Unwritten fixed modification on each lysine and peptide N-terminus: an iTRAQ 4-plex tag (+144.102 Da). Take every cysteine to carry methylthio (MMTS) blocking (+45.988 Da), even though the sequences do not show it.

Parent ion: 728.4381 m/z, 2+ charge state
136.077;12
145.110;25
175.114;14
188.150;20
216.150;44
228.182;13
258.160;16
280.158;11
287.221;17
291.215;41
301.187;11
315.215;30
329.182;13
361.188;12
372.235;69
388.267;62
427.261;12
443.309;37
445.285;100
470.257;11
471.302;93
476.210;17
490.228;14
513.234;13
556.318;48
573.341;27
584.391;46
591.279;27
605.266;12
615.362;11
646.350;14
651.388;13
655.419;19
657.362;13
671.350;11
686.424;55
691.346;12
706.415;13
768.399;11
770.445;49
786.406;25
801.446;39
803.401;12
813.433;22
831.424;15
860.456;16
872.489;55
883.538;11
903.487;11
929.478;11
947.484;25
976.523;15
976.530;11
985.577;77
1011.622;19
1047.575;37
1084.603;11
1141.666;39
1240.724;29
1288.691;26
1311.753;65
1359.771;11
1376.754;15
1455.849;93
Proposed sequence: AVGVLADLQGPK (99%)
Mods: only the fixed ones; Molecular formula: C60[13C]6H114N16[15N]2O18; Calculated mass: 1454.8700 Da; Intensity explained: 58%; Backbone bonds with an ion: 11 of 11; Observed mass: 1454.862 Da; Residues the ladder does not order: none
Peak assignments: 145.110 is cleaved tag | 188.150 is a1 | 216.150 is b1 | 287.221 is a2 | 291.215 is y1 | 315.215 is b2 | 372.235 is b3 | 388.267 is y2 | 443.309 is a4 | 445.285 is y3 | 471.302 is b4 | 556.318 is y4-17 | 573.341 is y4 | 584.391 is b5 | 655.419 is b6 | 686.424 is y5 | 770.445 is b7 | 801.446 is y6 | 872.489 is y7 | 883.538 is b8 | 985.577 is y8 | 1141.666 is y10 | 1240.724 is y11

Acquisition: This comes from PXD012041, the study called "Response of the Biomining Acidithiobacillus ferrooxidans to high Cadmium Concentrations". The material is from Acidithiobacillus ferrooxidans ATCC 53993. Conditions of this sample: strain: ATCC 53993; material: cells; itraq mix: control (114), adapted to 100 mM CdSO4 (115), 60 min shock in 75 mM CdSO4 (116). The protease used was trypsin. Acquisition instrument: TripleTOF 5600.